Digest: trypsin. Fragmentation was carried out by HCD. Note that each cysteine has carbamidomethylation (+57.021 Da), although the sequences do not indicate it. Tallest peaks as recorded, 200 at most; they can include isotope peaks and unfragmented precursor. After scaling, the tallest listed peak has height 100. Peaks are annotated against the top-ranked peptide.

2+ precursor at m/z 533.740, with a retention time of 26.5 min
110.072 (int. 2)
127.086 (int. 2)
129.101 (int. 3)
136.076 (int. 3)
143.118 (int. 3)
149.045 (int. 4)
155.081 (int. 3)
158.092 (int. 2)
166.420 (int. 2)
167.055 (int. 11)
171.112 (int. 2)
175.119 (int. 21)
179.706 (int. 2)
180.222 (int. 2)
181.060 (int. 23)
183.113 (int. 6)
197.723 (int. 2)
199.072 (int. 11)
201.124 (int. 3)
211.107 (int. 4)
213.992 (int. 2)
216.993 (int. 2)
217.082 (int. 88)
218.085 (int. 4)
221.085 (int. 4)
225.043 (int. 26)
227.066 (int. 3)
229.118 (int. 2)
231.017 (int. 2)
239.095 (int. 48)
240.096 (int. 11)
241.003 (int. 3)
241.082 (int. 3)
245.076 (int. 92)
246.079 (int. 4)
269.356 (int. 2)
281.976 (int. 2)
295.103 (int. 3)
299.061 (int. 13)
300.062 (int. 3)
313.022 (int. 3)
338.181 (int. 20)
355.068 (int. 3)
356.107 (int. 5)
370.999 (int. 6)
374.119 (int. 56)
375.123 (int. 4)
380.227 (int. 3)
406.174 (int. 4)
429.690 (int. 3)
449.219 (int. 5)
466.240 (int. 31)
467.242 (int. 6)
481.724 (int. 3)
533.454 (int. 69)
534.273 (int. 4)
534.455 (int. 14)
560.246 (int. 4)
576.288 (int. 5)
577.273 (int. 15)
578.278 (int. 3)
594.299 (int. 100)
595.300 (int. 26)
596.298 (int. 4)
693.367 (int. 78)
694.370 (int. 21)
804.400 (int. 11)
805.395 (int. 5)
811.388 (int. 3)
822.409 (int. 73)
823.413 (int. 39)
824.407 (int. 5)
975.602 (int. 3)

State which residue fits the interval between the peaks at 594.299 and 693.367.
Subtraction gives 99.068, which matches the residue mass of valine (V) (99.068).

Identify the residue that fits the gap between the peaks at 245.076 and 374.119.
The gap is 129.043, which matches glutamate (E), residue mass 129.043.

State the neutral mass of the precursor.
Mass (neutral) 1065.465 Da, computed as (m/z − 1.00728) × 2.

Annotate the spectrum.
136.076: Imm-Y
158.092: y1-NH3+
175.119: y1+
201.124: int EV-CO
211.107: int EV-H2O
217.082: a2+
218.085: a2+ iso1
227.066: b2-H2O+
229.118: int EV
245.076: b2+
246.079: b2+ iso1
338.181: y2+
356.107: b3-H2O+
374.119: b3+
375.123: b3+ iso1
466.240: y3+
467.242: y3+ iso1
576.288: y4-H2O+
577.273: y4-NH3+
578.278: y4-NH3+ iso1
594.299: y4+
595.300: y4+ iso1
596.298: y4+ iso2
693.367: y5+
694.370: y5+ iso1
804.400: y6-H2O+
822.409: y6+
823.413: y6+ iso1

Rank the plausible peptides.
DEEVQQYR
Confidence: very strong, 99%
Not ruled out: -

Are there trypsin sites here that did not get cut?
Missed cleavages: none.